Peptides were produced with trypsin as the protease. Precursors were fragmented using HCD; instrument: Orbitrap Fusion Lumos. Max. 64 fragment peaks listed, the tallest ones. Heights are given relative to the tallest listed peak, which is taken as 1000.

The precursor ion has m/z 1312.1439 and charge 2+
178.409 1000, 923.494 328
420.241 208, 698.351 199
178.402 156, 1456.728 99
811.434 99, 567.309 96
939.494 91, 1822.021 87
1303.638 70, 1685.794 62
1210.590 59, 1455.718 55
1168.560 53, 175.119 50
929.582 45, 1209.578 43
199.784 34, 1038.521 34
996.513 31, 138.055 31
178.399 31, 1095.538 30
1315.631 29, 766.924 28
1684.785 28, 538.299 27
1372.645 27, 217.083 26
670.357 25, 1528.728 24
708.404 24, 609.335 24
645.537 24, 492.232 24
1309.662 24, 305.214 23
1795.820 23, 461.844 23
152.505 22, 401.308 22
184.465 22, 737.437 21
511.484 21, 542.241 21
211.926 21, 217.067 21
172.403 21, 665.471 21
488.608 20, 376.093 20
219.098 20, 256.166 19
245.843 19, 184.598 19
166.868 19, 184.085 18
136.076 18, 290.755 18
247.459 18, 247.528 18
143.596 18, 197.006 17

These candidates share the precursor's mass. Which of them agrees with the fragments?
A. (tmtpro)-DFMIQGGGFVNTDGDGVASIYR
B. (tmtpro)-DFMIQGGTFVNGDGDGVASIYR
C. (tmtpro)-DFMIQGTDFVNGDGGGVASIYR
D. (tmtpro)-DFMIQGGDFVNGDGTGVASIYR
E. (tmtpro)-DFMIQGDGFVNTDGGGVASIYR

(tmtpro)-DFMIQGGDFVNGDGTGVASIYR, candidate D. b and y ions matched in the spectrum: 11 for A, 11 for B, 11 for C, 19 for D and 17 for E.

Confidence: secure, 99%
Fragment matches:
136.076	Y immonium
175.119	y1
305.214	whole tag
420.241	b1
538.299	y4
567.309	b2
609.335	y5
670.357	a3
698.351	b3
708.404	y6
811.434	b4
923.494	y9
939.494	b5
996.513	b6
1038.521	y10
1095.538	y11
1168.560	b8
1209.578	y12
1210.590	y12 isotope
1303.638	precursor-17(2+)
1315.631	b9
1455.718	y14
1528.728	b11
1684.785	y17
1795.820	y18-17